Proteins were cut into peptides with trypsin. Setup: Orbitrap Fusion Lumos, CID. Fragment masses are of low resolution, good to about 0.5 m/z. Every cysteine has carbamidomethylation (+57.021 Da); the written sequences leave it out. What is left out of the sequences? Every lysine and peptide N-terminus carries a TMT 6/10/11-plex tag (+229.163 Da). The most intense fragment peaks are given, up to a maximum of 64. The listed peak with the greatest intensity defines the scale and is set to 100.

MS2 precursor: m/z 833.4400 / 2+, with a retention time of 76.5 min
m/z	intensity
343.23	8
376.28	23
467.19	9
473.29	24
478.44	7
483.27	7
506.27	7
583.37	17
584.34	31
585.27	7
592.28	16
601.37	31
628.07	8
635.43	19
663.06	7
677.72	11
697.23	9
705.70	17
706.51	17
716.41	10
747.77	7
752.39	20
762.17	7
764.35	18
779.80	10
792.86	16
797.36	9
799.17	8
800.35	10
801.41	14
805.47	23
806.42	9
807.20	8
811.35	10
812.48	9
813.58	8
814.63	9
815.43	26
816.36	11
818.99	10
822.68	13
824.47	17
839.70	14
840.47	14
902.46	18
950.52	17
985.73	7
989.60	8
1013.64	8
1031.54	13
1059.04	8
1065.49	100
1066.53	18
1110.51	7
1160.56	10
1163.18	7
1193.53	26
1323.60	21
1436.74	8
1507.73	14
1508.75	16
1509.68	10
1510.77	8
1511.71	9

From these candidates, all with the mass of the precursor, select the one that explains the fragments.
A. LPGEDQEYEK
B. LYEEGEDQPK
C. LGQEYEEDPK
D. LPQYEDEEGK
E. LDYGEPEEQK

B, sequence LYEEGEDQPK. Matched b and y fragment ions: 5 for A, 15 for B, 5 for C, 4 for D and 5 for E.

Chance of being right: 0.99
Annotated peaks: 343.23 b1; 376.28 y1; 473.29 y2; 478.44 a2; 506.27 b2; 583.37 y3-H2O; 584.34 y3-NH3; 585.27 y3-NH3 13C; 601.37 y3; 635.43 b3; 716.41 y4; 764.35 b4; 824.47 parent-H2O^2; 902.46 y6; 950.52 b6; 1013.64 y7-H2O; 1031.54 y7; 1065.49 b7; 1066.53 b7 13C; 1160.56 y8; 1193.53 b8; 1323.60 y9